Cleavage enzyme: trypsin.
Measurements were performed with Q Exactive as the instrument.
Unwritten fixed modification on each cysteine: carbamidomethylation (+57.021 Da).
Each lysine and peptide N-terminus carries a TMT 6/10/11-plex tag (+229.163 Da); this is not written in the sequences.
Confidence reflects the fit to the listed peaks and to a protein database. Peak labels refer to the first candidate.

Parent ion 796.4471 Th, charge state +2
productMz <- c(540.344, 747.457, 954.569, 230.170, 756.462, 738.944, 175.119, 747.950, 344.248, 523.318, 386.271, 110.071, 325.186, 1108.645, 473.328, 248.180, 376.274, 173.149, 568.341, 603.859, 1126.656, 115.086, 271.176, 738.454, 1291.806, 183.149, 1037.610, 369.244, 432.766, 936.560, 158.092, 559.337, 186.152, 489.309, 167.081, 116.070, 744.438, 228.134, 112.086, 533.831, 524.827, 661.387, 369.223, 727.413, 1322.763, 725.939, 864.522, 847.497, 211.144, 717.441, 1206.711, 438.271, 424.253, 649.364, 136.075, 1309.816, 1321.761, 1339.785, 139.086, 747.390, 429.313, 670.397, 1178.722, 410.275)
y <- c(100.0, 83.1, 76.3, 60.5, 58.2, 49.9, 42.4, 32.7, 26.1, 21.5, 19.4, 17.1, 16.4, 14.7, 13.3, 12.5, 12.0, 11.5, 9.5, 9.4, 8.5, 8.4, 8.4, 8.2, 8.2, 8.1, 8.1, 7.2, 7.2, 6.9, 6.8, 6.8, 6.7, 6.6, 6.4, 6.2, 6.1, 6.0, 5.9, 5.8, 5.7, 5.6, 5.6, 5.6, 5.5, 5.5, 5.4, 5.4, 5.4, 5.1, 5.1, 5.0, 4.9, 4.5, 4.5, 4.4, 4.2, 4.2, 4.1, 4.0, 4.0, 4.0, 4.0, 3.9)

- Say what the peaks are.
  175.12 y1+; 744.44 y7+; 954.57 y9+; 386.27 b1+; 158.09 y1-NH3+; 271.18 y2-NH3+; 727.41 y7-NH3+; 936.56 y9-H2O+; 1037.61 y10-H3PO4+; 1108.65 y11-H3PO4+; 540.34 b3-H3PO4+; 864.52 b6-H3PO4+; 432.77 b6-H3PO4++; 489.31 b7-H3PO4++; 524.83 b8-H3PO4++; 568.34 b9-H3PO4++; 1206.71 b10-H3PO4+; 603.86 b10-H3PO4++; 429.31 a2+; 747.46 precursor-H3PO4++; 183.15 internal PI-CO; 211.14 internal PI; 228.13 internal IN; 325.19 internal PIN; 438.27 internal PINL; 112.09 Imm-R-NH3; 230.17 whole tag

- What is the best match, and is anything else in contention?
  RAT(ph)PINLASAIR
Confidence: 0.99